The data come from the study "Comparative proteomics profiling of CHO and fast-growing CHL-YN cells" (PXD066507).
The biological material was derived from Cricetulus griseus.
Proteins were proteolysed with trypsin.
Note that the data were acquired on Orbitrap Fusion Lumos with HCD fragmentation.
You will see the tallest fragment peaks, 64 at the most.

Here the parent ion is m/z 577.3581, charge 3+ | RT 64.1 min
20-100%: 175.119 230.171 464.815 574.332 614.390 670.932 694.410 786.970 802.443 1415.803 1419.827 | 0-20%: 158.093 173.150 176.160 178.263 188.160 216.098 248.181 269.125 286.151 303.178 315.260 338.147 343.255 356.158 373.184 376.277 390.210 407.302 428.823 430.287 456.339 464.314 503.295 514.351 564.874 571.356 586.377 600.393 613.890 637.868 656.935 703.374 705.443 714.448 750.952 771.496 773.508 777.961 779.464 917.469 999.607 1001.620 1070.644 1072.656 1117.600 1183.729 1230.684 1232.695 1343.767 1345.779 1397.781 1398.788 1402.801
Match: (tmt)-LLK(tmt)DVEALSQR - almost certain
Explained intensity: 56%; Species: Cricetulus griseus
Peaks accounted for:
464.815  b4^2+
614.390  b7^2+
230.171  whole tag
802.443  y7
175.119  y1
574.332  y5
694.410  y10^2+
670.932  b8^2+
343.255  b1
917.469  y8
514.351  b5^2+
703.374  y6
315.260  a1
705.443  b9-H2O^2+
456.339  b2
714.448  b9^2+
637.868  y9^2+
373.184  y3-NH3
571.356  p-H2O^3+
286.151  y2-NH3
216.098  SQ internal
158.093  y1-NH3
390.210  y3
407.302  b3^2+
503.295  y4
303.178  y2
586.377  LK(tmt)D internal